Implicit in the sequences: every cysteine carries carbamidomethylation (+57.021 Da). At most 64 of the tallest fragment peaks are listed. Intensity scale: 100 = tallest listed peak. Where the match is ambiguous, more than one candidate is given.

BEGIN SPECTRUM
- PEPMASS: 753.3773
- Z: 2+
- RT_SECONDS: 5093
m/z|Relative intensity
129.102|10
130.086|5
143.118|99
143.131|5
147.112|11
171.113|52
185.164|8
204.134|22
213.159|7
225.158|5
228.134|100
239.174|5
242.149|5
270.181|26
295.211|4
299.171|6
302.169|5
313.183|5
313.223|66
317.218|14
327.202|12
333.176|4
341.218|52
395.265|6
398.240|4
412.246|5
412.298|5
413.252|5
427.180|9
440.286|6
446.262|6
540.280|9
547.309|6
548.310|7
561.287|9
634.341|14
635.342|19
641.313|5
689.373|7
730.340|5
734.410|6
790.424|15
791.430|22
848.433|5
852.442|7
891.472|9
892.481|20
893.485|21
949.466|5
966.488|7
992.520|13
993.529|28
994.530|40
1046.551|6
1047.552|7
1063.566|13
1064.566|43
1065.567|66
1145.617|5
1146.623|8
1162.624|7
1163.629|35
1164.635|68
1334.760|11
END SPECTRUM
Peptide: (pyro)-QLSDLNYKVEGEK
Conf.: 90%
Share of listed intensity explained: 8% | Bonds covered: 8 of 12 | Precursor neutral mass: 1504.740 Da
Peak identities: y1 = 147.112 | y1-H2O = 129.102 | y9^2+ = 540.280 | y5 = 561.287 | b4 = 427.180 | y7 = 852.442 | y8 = 966.488 | y6 = 689.373 | y8-NH3 = 949.466 | y11^2+ = 641.313 | y1-NH3 = 130.086 | y3 = 333.176
Likely co-fragmented peptide: AVGIVATTGVSTEIGK/2 at m/z 751.92, with b2 = 171.113 | y2 = 204.134 | b3 = 228.134 | y3 = 317.218 | b4 = 341.218 | b5 = 440.286 | y4 = 446.262 | y5 = 547.309 | y6 = 634.341 | y8 = 790.424 | y9 = 891.472 | y10 = 992.520 | y12 = 1162.624

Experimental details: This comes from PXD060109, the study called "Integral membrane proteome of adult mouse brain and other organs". Taxon: Mus musculus. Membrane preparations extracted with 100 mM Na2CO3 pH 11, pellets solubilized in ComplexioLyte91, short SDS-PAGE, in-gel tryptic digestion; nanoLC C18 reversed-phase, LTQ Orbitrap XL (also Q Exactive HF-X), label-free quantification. Experimental condition: genotype: wild type; material: skeletal muscle; extract: integral membrane fraction (carbonate-extracted); time: adult. The proteins underwent trypsin digestion.